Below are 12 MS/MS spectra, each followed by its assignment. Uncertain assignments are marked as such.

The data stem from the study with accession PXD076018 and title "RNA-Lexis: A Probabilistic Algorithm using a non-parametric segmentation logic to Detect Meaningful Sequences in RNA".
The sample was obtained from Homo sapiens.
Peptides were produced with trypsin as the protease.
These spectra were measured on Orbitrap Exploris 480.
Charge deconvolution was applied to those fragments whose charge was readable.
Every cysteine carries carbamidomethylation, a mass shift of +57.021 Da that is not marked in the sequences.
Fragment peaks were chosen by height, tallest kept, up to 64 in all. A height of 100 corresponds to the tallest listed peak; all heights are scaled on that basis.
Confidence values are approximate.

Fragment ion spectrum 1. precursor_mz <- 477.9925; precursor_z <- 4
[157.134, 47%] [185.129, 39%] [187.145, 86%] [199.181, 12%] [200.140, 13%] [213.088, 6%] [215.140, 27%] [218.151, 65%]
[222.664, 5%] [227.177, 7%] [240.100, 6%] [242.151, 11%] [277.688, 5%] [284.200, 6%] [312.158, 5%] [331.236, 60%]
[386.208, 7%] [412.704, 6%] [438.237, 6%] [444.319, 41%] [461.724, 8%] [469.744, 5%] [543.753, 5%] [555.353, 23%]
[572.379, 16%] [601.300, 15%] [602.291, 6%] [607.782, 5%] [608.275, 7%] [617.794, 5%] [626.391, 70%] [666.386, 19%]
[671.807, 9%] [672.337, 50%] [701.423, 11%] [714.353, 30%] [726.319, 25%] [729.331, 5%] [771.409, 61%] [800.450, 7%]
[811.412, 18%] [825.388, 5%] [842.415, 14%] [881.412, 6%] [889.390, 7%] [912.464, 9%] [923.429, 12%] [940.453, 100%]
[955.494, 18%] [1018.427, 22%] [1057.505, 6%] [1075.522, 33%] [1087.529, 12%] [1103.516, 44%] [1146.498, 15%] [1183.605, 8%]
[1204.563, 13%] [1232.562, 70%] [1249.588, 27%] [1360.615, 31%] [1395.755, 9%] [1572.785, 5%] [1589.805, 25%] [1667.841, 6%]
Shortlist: no reliable match

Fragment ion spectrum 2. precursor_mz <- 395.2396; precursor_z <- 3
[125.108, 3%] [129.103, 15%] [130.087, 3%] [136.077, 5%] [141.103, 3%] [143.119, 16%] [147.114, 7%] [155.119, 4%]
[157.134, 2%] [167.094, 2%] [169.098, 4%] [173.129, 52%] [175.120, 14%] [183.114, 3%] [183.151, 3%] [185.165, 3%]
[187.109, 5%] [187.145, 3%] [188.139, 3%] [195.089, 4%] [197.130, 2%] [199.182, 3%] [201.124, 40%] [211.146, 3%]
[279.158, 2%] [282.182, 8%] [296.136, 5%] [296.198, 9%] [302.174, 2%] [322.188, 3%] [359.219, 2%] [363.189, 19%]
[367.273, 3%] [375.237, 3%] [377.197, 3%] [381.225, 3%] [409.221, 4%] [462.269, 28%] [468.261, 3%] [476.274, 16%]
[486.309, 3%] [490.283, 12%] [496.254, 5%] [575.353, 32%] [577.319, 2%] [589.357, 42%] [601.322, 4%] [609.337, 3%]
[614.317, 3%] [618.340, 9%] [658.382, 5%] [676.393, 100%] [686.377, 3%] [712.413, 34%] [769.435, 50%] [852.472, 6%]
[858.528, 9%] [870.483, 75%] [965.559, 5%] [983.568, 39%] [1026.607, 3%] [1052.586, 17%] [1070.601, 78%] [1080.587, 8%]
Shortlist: none found

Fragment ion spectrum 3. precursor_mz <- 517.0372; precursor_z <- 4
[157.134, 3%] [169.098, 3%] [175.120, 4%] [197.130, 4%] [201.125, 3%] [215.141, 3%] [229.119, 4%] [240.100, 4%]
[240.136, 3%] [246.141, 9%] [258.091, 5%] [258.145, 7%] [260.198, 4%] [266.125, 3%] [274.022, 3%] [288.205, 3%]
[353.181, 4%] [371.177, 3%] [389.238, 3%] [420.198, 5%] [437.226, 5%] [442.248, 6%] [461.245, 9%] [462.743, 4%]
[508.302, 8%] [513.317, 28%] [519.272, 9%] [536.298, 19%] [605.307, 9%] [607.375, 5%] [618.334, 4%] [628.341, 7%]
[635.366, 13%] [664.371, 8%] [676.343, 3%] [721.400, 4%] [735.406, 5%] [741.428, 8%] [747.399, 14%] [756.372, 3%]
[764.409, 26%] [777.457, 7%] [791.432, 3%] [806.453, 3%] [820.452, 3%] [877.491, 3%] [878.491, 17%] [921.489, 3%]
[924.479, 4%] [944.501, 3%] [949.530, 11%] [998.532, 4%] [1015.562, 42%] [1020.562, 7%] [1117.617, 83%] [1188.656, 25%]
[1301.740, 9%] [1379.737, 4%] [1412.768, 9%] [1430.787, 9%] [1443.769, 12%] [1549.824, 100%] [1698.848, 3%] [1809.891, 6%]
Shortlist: unassigned

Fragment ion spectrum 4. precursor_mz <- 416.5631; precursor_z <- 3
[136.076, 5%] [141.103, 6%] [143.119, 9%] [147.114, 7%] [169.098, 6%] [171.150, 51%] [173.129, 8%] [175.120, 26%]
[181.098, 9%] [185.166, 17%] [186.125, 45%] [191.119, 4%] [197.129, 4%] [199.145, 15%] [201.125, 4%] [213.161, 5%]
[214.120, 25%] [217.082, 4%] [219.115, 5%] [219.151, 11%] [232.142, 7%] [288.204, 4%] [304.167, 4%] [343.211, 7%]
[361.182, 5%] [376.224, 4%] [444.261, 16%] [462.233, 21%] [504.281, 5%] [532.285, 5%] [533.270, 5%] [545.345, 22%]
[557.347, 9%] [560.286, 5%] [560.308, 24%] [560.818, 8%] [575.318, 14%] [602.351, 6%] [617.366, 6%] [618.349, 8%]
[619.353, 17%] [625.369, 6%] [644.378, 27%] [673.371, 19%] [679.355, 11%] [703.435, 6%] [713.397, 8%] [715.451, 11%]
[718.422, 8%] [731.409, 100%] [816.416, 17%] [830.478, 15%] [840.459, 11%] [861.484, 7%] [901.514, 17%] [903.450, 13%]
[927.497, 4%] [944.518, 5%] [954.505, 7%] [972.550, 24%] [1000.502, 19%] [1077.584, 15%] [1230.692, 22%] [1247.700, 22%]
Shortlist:
* GKELFIQQER | 50%
Peak labels:
- b(2)+, 186.125
- y(1)+, 175.120
- y(5)+, 673.371
- b(5)+, 575.318
- b(2)-NH3+, 169.098
- y(4)+, 560.286
- b(8)+, 944.518
- y(2)+, 304.167
- b(8)-NH3+, 927.497

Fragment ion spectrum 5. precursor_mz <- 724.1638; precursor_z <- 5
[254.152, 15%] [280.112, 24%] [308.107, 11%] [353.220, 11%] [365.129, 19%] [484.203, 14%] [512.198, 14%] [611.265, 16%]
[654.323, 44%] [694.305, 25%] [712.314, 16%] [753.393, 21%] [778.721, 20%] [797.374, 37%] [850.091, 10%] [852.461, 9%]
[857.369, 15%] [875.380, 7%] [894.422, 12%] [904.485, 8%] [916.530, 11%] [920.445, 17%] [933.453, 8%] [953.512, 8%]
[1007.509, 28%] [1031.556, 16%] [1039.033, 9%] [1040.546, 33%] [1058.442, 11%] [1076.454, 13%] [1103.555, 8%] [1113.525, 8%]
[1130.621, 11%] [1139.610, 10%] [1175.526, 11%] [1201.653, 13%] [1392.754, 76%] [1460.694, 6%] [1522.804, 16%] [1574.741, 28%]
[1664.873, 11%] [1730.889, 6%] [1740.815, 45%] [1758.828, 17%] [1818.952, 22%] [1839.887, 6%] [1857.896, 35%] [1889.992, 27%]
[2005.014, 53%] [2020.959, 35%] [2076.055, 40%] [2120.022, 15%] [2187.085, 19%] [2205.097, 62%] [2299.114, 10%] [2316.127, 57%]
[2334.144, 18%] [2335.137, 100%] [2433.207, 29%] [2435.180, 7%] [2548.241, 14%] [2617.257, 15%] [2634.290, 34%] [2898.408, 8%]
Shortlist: unidentified

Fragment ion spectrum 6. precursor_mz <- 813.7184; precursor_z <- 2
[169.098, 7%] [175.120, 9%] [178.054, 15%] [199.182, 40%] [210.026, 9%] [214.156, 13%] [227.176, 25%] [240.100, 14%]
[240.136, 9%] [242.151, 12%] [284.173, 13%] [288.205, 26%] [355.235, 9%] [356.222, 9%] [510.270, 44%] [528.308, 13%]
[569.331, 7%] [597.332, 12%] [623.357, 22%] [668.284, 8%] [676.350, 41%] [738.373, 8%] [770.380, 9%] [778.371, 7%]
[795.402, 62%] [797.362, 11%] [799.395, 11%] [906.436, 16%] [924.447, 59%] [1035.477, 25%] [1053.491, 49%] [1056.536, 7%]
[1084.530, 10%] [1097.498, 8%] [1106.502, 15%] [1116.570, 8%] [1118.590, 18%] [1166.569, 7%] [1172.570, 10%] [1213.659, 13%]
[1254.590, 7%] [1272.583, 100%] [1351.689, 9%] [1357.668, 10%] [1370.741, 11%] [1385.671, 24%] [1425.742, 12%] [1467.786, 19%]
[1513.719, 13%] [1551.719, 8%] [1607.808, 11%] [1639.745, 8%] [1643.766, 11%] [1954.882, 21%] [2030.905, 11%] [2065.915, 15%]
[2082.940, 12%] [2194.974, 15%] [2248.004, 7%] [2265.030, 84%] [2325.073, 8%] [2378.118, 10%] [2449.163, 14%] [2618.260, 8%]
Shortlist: unknown

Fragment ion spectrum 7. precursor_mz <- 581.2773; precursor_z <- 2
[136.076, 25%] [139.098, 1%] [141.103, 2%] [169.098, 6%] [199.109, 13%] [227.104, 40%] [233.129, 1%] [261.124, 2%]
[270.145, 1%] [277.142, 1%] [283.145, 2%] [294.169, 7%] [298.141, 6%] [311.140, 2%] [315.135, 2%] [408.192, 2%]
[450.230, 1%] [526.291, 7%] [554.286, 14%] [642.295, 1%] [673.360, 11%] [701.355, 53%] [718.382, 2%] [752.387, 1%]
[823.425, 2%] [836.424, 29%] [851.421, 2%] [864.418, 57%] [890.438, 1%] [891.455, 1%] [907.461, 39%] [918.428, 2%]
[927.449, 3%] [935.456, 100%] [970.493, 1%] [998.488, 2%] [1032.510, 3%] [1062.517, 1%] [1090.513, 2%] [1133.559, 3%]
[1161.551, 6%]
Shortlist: not identified

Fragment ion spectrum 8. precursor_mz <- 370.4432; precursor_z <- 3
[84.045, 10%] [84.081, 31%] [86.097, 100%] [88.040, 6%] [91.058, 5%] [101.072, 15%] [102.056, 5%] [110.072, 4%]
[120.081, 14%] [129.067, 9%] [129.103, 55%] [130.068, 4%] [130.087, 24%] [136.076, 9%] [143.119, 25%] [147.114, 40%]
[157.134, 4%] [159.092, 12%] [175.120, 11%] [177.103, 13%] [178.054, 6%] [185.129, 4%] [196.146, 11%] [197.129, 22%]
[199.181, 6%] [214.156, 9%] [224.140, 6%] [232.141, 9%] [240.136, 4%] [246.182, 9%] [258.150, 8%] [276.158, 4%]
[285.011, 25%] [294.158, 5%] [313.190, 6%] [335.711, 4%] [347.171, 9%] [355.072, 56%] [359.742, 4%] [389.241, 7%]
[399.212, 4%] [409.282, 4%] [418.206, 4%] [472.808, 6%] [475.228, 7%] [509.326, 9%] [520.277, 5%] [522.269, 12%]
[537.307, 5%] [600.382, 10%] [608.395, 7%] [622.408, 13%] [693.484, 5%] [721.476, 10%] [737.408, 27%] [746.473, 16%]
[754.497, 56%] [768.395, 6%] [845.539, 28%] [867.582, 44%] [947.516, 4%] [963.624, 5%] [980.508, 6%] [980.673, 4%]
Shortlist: no reliable match

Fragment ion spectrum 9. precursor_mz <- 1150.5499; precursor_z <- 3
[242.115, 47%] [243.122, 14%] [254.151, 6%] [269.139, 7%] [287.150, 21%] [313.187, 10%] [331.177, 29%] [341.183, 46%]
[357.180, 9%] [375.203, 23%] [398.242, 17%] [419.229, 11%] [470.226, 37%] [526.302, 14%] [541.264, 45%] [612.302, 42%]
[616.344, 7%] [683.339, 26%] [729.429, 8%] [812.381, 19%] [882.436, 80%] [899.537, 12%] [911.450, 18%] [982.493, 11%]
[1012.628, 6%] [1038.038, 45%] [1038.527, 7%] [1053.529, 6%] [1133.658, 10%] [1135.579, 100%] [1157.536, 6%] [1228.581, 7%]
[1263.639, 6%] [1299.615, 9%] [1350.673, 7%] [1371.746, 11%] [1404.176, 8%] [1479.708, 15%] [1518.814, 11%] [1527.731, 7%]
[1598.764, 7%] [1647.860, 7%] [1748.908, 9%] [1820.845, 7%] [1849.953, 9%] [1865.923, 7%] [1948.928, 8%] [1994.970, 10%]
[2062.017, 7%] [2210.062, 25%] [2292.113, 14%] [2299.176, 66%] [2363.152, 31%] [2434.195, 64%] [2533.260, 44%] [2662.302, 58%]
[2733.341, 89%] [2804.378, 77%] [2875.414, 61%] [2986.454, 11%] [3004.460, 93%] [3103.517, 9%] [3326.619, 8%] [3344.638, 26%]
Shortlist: unknown

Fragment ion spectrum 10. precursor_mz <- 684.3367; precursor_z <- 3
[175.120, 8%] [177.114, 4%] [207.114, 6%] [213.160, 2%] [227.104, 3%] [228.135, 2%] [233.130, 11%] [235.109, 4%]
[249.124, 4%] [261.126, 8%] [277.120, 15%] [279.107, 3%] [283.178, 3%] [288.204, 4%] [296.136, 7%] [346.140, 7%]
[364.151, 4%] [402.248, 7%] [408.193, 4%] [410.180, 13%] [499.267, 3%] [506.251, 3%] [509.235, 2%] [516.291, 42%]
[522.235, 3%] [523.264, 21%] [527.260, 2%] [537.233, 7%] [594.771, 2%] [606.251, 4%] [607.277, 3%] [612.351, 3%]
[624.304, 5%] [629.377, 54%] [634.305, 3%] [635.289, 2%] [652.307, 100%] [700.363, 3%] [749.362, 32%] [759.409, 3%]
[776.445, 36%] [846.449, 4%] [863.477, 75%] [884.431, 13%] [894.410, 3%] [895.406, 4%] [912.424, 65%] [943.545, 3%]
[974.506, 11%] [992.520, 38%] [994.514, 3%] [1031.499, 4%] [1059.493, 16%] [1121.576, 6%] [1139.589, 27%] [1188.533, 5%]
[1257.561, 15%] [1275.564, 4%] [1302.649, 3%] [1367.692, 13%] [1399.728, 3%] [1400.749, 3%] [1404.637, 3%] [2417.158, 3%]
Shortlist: no peptide assigned

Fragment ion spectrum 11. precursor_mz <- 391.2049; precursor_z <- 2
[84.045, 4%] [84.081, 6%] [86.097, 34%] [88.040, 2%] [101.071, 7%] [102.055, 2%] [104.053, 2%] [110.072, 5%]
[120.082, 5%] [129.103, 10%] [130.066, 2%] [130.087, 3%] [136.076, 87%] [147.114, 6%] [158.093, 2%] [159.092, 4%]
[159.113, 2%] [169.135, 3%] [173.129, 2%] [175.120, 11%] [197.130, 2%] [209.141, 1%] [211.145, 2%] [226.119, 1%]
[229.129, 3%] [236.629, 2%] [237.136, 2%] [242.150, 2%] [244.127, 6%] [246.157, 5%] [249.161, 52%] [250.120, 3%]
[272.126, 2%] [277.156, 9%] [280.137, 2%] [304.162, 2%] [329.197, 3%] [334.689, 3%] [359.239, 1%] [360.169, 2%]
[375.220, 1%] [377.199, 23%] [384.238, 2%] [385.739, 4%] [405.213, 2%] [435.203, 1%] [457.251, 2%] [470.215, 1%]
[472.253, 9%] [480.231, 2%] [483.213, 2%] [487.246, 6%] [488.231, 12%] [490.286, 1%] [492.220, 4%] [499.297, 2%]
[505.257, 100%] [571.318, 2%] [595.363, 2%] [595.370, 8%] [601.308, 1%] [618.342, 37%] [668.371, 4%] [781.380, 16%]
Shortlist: unidentified

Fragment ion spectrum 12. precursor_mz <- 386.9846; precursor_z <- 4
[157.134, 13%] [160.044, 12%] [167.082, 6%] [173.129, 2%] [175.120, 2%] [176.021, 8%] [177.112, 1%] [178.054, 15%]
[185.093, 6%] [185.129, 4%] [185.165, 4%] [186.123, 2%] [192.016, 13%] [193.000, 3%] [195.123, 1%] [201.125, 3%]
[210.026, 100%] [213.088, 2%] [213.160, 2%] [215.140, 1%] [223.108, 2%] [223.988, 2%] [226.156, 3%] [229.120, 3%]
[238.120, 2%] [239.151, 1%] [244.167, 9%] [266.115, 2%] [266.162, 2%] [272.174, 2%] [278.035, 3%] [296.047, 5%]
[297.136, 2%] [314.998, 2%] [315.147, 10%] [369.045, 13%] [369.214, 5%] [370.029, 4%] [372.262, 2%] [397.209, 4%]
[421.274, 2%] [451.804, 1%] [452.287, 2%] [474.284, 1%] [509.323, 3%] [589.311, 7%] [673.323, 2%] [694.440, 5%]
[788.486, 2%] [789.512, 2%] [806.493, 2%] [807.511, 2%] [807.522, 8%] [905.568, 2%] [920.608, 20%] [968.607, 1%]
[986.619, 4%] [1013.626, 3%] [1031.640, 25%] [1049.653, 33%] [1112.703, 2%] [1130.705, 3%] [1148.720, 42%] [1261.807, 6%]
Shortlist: unknown